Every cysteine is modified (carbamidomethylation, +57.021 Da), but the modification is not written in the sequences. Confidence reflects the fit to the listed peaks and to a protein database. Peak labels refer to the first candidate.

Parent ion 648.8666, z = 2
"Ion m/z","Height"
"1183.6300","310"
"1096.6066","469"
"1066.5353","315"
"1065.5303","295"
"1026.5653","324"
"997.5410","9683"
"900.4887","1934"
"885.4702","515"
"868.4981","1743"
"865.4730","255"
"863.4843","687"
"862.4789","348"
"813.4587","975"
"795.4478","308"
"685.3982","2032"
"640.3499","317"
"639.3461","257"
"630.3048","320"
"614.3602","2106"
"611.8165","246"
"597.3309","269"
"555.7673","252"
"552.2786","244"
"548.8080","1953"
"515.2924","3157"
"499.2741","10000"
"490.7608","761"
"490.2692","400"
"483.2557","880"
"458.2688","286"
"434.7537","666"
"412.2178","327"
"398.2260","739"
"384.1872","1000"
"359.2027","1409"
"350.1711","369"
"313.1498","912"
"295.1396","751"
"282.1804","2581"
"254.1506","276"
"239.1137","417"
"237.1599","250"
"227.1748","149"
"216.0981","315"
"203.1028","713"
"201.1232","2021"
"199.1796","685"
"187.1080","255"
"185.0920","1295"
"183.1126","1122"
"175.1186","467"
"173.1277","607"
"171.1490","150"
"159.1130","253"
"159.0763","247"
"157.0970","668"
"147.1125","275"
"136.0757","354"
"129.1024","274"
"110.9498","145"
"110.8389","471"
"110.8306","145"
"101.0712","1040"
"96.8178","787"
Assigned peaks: 203.1028 y2 +PS | 359.2027 y3 +R | 458.2688 y4 +V | 515.2924 y5 +G | 614.3602 y6 +V | 685.3982 y7 +A | 813.4587 y8 +Q | 900.4887 y9 +S | 997.5410 y10 +P | 499.2741 y10^2 | 1096.6066 y11 +V | 548.8080 y11^2 | 1183.6300 y12 +S | 201.1232 b2 +IS | 185.0920 y2-H2O | 597.3309 y6-NH3 | 795.4478 y8-H2O | 398.2260 y8-H2O^2 | 490.2692 y10-H2O^2 | 490.7608 y10-NH3^2 | 183.1126 b2-H2O | 282.1804 b3-H2O | 173.1277 a2 | 640.3499 prec-NH3^2 | 129.1024 int. VG-CO | 157.0970 int. VG | 159.1130 int. SV-CO | 187.1080 int. SV | 216.0981 int. SQ | 295.1396 int. PSQ-H2O | 313.1498 int. PSQ | 384.1872 int. PSQA | 412.2178 int. VPSQ | 483.2557 int. PSQAV | 101.0712 imm. Q
Ranked matches:
1. ISVPSQAVGVRPS, 99%
Elemental formula: C56H97N17O18
Theoretical neutral mass: 1295.7197 Da
Mass error: -0.8 ppm
Share of listed intensity explained: 82%
Bond coverage: 11 of 12
Measured neutral mass: 1295.719 Da
Cleavage: one end was not made by the enzyme
Stretches of unproven order: P12-S13

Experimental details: Sample details: organism: Synechococcus; treatment: cyanophage infection. Protein cleavage by trypsin. Acquired on Q Exactive with HCD.